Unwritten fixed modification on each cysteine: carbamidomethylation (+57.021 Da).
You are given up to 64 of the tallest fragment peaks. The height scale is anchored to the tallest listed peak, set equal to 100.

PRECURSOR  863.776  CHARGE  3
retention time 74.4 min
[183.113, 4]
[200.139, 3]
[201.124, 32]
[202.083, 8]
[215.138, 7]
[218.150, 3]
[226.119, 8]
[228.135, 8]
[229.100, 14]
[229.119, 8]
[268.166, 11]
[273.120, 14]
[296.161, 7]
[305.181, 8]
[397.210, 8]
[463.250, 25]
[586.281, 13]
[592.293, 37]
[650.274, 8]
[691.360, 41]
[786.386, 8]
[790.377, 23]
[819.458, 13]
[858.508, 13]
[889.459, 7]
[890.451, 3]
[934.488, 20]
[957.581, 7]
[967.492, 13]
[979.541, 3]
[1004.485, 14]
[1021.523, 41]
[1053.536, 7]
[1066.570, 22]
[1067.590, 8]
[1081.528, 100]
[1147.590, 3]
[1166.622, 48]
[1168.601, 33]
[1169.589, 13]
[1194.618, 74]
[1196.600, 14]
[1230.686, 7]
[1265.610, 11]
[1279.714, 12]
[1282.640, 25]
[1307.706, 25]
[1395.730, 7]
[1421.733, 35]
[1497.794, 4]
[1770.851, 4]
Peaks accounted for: 218.150 = y2 +AK, 305.181 = y3 +S, 463.250 = y5 +GT, 592.293 = y6 +E, 691.360 = y7 +V, 819.458 = y8 +K, 934.488 = y9 +D, 1021.523 = y10 +S, 1168.601 = y11 +F, 1282.640 = y12 +N, 1395.730 = y13 +L, 1147.590 = y21²⁺, 296.161 = b3 +[Gln->pyro-Glu]-QAI, 397.210 = b4 +T, 967.492 = b9, 1081.528 = b10 +N, 1194.618 = b11 +I, 1307.706 = b12 +L, 1421.733 = b13 +N, 1770.851 = b16 +FSD, 200.139 = y2-H2O, 201.124 = y2-NH3, 1004.485 = y10-NH3, 1265.610 = y12-NH3, 268.166 = a3, 1053.536 = a10, 1166.622 = a11, 215.138 = internal IT, 228.135 = internal NI, 229.119 = internal VE
Sequences that fit:
  [Gln->pyro-Glu]-QAITDGLRENILNFSDKVEGTSAK 0.99
PTMs: cyclisation to pyroglutamate on the N-terminus
Formula: C111H181N31O40
Intensity explained: 76%
Bonds covered: 15 of 23
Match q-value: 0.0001
Source protein: Hypersensitive-induced response protein 4 (HIR4, Q9FHM7)
Location: 210-233
Organism: Arabidopsis thaliana
Observed mass: 2588.306 Da

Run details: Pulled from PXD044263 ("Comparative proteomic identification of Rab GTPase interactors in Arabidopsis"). The biological material was derived from Arabidopsis thaliana. Experimental condition: strain: Col-0; material: roots; treatment: naphthyl acetic acid; dose: 5 µM; time: 3 days after treatment (17 days growth); medium: 0.3x Murashige and Skoog, 1% sucrose, liquid; extract: anti-GFP co-immunoprecipitation of crosslinked microsomes. The enzyme used for digestion was trypsin. Analysis was carried out on Q Exactive.